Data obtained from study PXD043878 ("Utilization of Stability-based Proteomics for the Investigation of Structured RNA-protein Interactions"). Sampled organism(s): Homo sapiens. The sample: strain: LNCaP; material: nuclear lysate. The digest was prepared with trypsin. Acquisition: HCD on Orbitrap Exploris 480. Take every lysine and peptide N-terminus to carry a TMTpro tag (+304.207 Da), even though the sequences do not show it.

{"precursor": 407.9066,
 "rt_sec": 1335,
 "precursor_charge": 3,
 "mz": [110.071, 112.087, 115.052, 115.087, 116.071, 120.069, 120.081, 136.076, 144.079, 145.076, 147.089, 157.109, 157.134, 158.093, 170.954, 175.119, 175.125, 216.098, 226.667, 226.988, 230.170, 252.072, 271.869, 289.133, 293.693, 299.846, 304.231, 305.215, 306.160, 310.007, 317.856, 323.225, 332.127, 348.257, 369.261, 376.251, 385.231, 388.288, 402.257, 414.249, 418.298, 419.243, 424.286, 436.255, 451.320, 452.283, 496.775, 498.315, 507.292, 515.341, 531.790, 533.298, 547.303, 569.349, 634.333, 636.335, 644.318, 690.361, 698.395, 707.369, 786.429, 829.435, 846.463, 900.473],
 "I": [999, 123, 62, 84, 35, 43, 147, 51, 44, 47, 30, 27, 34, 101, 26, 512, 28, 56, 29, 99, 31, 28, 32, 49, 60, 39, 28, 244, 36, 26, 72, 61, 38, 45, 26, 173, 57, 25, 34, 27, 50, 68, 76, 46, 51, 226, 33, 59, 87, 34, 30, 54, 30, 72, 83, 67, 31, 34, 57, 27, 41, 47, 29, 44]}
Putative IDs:
* AMEALARR, probability 99%
Modifications: only the fixed ones | Formula: C45[13C]7H93N15[15N]2O14S | Precursor error: -0.4 ppm | Cleavages seen: 6 of 7 | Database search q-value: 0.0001 | From protein: Probable ATP-dependent RNA helicase DDX46 (DDX46, Q7L014) | Taxon: Homo sapiens | Order taken from the database: A6-R7
Matched peaks:
y1: 175.119
intact tag: 305.215
b1: 376.251
immonium R-NH3: 112.087
y1-NH3: 158.093
b2: 507.292
y5-NH3: 569.349
b3: 636.335
y5++: 293.693
y4-NH3: 498.315
y3-NH3: 385.231
y6-NH3: 698.395
y7-NH3: 829.435
a1: 348.257
int(MEA): 332.127
y4: 515.341
y3: 402.257
y7: 846.463
b4: 707.369
y1-H2O: 157.109